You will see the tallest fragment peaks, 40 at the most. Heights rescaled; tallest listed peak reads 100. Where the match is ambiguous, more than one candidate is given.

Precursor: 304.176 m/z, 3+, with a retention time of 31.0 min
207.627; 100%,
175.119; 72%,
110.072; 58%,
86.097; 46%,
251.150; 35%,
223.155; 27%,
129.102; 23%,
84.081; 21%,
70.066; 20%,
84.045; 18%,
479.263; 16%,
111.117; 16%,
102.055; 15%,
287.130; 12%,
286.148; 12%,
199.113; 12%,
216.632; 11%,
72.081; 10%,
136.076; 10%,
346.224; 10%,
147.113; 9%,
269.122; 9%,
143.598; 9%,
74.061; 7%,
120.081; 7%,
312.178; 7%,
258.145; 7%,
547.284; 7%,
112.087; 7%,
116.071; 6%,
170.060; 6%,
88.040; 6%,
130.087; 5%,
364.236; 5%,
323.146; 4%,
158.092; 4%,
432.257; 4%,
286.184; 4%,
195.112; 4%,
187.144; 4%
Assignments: 175.119 is y(1) | 432.257 is y(3) | 216.632 is y(3)^2+ | 547.284 is y(4) | 251.150 is b(2) | 364.236 is b(3) | 479.263 is b(4) | 158.092 is y(1)-NH3 | 286.184 is y(2)-NH3 | 143.598 is y(2)-NH3^2+ | 207.627 is y(3)-H2O^2+ | 346.224 is b(3)-H2O | 223.155 is a(2) | 258.145 is int EK | 84.045 is immonium E-H2O | 84.081 is immonium K-NH3 | 86.097 is immonium L/I | 88.040 is immonium D | 102.055 is immonium E | 110.072 is immonium H | 112.087 is immonium R-NH3
First choice: HLLDEKR - 80%
Precursor neutral mass: 909.506 Da

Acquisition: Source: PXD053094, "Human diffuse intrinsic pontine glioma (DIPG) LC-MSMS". Sampled organism(s): Homo sapiens. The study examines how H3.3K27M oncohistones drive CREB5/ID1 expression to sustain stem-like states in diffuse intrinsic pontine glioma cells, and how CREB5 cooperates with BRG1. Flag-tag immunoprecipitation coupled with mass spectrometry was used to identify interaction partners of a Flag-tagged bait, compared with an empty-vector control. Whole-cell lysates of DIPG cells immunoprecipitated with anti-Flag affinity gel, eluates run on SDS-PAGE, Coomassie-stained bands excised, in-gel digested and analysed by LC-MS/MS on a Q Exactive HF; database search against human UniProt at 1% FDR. Recorded for this sample: material: anti-Flag immunoprecipitate from whole-cell lysate; extract: Flag affinity pull-down, SDS-PAGE gel bands. Proteins were cut into peptides with trypsin. Instrument: Q Exactive HF (fragmentation by HCD).